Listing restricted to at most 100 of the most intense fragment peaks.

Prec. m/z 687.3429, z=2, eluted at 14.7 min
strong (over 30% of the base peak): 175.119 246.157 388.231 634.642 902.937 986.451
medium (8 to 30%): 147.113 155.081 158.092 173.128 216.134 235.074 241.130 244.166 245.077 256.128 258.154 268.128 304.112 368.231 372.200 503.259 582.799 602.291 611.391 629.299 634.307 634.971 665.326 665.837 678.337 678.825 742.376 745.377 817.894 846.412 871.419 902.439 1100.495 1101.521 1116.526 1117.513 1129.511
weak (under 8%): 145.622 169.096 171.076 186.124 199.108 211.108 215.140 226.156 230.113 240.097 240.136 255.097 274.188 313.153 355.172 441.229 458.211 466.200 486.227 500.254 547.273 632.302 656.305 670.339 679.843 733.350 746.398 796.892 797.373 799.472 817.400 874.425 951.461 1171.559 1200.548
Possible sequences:
1) TRNQELEDNVR - confident
Precursor mass error: +1.3 ppm; From protein: Basement membrane-specific heparan sulfate proteoglycan core protein (HSPG2, A0AAA9TDR0); Location: 3069-3079
Fragment assignments: 388.231 is y3 | 175.119 is y1 | 986.451 is b8 | 1116.526 is y9 | 241.130 is b2-17 | 503.259 is y4 | 745.377 is y6 | 678.825 is precursor-17^2 | 629.299 is b5 | 1100.495 is b9 | 258.154 is b2 | 871.419 is b7 | 158.092 is y1-17 | 372.200 is b3 | 678.337 is precursor-18^2 | 245.077 is int(ED) | 742.376 is b6 | 500.254 is b4 | 874.425 is y7 | 632.302 is y5 | 274.188 is y2 | 486.227 is y4-17 | 355.172 is b3-17

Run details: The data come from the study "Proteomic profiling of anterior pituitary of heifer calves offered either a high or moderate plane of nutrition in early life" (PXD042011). Organism of origin: Bos taurus. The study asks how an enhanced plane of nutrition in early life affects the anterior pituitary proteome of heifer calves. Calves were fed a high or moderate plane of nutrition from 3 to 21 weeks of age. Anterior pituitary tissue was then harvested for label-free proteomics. Recorded for this sample: material: anterior pituitary; time: 21 weeks of age. The digest was prepared with trypsin. Acquisition details: instrument Q Exactive HF, fragmentation HCD.